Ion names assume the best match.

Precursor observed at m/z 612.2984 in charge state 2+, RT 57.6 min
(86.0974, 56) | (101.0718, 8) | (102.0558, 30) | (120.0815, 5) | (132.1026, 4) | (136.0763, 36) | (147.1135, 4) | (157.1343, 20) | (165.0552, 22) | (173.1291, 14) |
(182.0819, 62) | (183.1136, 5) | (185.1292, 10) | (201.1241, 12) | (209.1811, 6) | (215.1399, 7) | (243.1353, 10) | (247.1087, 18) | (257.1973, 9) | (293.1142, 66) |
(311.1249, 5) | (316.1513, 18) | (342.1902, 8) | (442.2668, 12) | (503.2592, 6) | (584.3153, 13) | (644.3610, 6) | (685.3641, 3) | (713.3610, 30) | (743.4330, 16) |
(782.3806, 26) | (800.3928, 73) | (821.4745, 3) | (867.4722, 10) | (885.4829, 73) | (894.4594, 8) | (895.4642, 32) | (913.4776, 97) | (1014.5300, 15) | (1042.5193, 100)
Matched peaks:
y1 +Y	182.0819
y2 +E	311.1249
b3 +GQR	342.1902
b5 +LE	584.3153
b6 +E	713.3610
b7 +S	800.3928
b8 +L	913.4776
b9 +E	1042.5193
y2-H2O	293.1142
b7-H2O	782.3806
b8-H2O	895.4642
a6	685.3641
a8	885.4829
a9	1014.5300
internal SL-CO	173.1291
internal SL-H2O	183.1136
internal SL	201.1241
internal LE-CO	215.1399
internal LE	243.1353
L/I immonium	86.0974
Q immonium	101.0718
E immonium	102.0558
Y immonium	136.0763
Putative peptide: GQRLEESLEY [very high]
Modifications: none | Molecular formula: C52H82N14O20 | Theoretical neutral mass: 1222.5830 Da | Precursor error: -0.6 ppm | Bond coverage: 6 of 9 | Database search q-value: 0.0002 | Protein's organism: Homo sapiens | Stretches of unproven order: G1-R3, L4-E5

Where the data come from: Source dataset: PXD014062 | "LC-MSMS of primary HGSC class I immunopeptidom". Sample species: Homo sapiens. Recorded for this sample: material: ovarian tumor tissue; clinical group: high-grade serous ovarian carcinoma; extract: MHC class I immunoprecipitated peptides (W6/32). The experiment did not involve protease digestion of the sample. The peptides were measured on Q Exactive HF.